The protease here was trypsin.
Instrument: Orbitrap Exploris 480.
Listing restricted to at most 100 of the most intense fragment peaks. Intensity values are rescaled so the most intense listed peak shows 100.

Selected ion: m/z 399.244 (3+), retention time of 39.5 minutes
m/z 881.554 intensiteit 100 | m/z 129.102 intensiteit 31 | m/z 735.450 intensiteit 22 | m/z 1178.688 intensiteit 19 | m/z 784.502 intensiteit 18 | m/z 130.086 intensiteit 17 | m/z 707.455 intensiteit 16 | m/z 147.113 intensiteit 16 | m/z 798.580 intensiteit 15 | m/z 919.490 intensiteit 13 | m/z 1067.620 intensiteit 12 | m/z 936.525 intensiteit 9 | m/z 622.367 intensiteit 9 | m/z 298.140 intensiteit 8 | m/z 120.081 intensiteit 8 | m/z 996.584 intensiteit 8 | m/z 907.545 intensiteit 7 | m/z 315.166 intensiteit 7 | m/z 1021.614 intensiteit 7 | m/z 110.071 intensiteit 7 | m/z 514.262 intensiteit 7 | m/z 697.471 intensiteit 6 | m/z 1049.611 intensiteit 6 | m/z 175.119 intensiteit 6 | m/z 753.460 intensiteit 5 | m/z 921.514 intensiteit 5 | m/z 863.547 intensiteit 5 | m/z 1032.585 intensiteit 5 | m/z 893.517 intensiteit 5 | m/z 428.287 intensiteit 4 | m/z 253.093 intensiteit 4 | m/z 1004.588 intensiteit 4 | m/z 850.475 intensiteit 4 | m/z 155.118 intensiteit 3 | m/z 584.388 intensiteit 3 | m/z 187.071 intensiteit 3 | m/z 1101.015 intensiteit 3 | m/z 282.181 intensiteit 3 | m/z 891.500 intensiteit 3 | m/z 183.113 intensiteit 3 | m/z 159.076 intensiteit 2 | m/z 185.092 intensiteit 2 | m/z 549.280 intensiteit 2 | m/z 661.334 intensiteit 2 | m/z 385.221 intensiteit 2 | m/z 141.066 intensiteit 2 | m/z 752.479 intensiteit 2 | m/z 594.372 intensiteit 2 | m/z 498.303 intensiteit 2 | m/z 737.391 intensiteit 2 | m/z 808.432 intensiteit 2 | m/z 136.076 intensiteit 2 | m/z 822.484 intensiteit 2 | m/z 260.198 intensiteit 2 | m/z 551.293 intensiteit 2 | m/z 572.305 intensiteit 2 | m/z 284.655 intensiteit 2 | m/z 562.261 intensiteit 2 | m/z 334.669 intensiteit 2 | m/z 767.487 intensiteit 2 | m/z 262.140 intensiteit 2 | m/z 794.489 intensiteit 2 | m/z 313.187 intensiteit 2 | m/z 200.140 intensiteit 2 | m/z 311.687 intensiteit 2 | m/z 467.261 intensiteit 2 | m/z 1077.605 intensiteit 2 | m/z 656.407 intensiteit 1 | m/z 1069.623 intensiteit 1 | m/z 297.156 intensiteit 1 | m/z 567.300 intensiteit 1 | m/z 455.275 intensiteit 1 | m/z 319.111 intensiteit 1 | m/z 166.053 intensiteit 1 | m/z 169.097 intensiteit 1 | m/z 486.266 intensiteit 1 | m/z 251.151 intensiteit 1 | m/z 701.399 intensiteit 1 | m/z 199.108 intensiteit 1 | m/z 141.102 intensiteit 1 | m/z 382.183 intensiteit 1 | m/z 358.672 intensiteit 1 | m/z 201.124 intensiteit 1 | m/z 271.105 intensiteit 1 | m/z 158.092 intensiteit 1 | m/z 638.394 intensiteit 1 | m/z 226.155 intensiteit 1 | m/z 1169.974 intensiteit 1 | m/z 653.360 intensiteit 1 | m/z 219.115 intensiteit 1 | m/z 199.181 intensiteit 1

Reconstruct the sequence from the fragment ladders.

Precursor at m/z 399.244 and 3+, hence neutral mass 1194.710 Da.

Reading from the C-terminal end, the y series starts at water plus a proton (19.018):
y1 147.113: +128.095 = K
y2 260.198: +113.085 = L/I
y4 428.287: +168.089 = a gap that could be A + P
y5 584.388: +156.101 = R
y6 697.471: +113.083 = L/I
y7 784.502: +87.031 = S
y8 881.554: +97.052 = P
y9 996.584: +115.030 = D
y10 1067.620: +71.036 = A
Going from the last y ion to the whole peptide (MH+): 128.10 = K

b series from the N-terminal end, starting value H+ (1.007):
b2 200.140: +199.133 = a gap that could be A + K
b3 315.166: +115.026 = D
b 936.525: +621.359 = a gap, not read here
b 1049.611: +113.086 = L/I
The last b ion falls 128.10 short of MH+ minus water, which corresponds to K

Sequence with mass gaps: KADPSLR[168.089 Da]LK. L is written for L/I.

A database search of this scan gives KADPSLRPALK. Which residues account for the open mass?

168.089 = PA (calculated 168.090)
Whole peptide: calculated 1194.708 Da, measured 1194.710.

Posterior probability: 99%
Fragment matches:
y1-H2O 129.102
y1-NH3 130.086
internal PA-CO 141.102
y1 147.113
internal AD-CO 159.076
internal PA 169.097
b2-NH3 183.113
internal PS 185.092
internal AD 187.071
b2 200.140
internal SL 201.124
y2 260.198
internal PAL 282.181
b3-H2O 297.156
b3-NH3 298.140
b3 315.166
y4 428.287
y5 584.388
internal PSLRPA 622.367
y6 697.471
y7 784.502
y8-H2O 863.547
y8 881.554
b9-NH3 919.490
b9 936.525
y9 996.584
a10 1021.614
b10-NH3 1032.585
b10 1049.611
y10 1067.620